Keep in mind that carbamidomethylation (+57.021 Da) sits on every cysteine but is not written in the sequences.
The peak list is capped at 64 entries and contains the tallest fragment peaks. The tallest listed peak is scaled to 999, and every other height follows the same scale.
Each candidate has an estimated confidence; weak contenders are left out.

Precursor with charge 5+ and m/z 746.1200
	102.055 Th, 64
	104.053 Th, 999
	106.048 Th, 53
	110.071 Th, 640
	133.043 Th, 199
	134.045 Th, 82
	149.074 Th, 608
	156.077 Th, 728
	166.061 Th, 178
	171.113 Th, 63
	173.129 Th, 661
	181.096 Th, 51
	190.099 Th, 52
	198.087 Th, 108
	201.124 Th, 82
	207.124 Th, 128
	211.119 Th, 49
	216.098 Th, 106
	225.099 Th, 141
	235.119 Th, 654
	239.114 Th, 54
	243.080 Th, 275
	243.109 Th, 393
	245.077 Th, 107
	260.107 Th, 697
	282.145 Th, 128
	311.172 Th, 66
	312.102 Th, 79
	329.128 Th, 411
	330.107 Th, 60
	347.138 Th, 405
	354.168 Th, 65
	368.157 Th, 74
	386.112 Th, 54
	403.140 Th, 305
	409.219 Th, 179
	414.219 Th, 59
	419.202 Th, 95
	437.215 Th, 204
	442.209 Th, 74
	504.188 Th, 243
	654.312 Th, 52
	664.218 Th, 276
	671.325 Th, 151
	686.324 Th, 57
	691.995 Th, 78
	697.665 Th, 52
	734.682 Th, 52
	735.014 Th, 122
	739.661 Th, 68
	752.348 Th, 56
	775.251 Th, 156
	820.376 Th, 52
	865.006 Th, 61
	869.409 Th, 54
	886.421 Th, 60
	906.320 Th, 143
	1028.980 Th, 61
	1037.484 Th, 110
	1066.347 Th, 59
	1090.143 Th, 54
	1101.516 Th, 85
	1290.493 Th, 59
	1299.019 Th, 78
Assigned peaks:
156.077	y1
243.109	y2
403.140	y3
504.188	y4
664.218	y5
906.320	y7
1066.347	y8
1299.019	y22++
260.107	b2
347.138	b3
225.099	y2-H2O
775.251	y6-NH3
243.080	b2-NH3
329.128	b3-H2O
442.209	b4-H2O
173.129	internal SL-CO
198.087	internal QS-H2O
201.124	internal SL
207.124	internal HP-CO
211.119	internal TH-CO
216.098	internal QS
235.119	internal HP
239.114	internal TH
437.215	internal PTTH
671.325	internal PTTHPH
104.053	imm M
110.071	imm H
133.043	imm C(cam)
Proposed sequence: MQSLPTTHPHPHSSSRPQSHTSNQCNQCTCSH
Estimated probability: 90%
Mods: only the fixed ones
Formula: C147H228N54O53S4
Theoretical neutral mass: 3725.5689 Da
Bonds covered: 10 of 31
Protein: Nuclear transition protein 2 (Tnp2, P11378)
Position in protein: 5-36
Measured neutral mass: 3725.564 Da
Specificity: one end was not made by the enzyme

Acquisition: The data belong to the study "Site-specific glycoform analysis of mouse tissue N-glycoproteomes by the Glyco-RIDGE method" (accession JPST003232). Sample source (organism): Mus musculus. Sample details: material: testis. Cleaved with trypsin. The measurements were made on LTQ Orbitrap Velos.